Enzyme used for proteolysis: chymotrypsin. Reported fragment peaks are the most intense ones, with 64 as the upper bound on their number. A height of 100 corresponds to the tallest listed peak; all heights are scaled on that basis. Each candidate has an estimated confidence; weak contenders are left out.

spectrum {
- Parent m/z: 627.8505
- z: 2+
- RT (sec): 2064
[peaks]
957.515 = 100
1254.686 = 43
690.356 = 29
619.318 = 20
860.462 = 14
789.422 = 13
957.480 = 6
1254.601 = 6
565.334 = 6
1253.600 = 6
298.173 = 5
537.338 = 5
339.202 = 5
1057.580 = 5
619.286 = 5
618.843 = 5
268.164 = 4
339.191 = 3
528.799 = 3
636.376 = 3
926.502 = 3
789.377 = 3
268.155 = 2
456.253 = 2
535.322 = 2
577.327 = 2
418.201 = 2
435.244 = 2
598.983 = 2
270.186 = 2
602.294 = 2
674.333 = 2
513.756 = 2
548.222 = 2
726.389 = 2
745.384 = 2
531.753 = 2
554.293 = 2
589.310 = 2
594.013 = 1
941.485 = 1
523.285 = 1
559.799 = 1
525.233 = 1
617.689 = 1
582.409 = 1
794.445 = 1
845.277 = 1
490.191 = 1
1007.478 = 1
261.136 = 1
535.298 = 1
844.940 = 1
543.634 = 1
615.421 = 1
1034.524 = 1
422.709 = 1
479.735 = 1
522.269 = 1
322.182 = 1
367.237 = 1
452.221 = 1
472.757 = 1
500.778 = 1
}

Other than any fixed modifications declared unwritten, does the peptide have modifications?
Negative.

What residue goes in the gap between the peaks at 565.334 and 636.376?
The spacing of 71.042 matches alanine (A), whose residue mass is 71.037.

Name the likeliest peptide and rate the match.
1. TPVPAVAPSPRY - 99%

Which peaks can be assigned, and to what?
268.164: int. VPA, 270.186: a3, 298.173: b3, 339.202: int. PAVA, 418.201: y3-NH3, 435.244: y3, 522.269: y4, 523.285: int. PAVAPS, 528.799: y10 2+, 535.322: int. PVPAVA, 537.338: a6, 565.334: b6, 577.327: y11 2+, 602.294: y5-NH3, 618.843: precursor-H2O 2+, 619.318: y5, 636.376: b7, 690.356: y6, 789.422: y7, 860.462: y8, 957.515: y9, 1254.686: precursor

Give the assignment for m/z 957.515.
Ion y9 is the peak at m/z 957.515: the last 9 residues (PAVAPSPRY), charge 1+.

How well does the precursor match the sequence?
Calculation gives m/z 627.8457, hence an error of +7.7 ppm.

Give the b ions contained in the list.
b3, b6 and b7.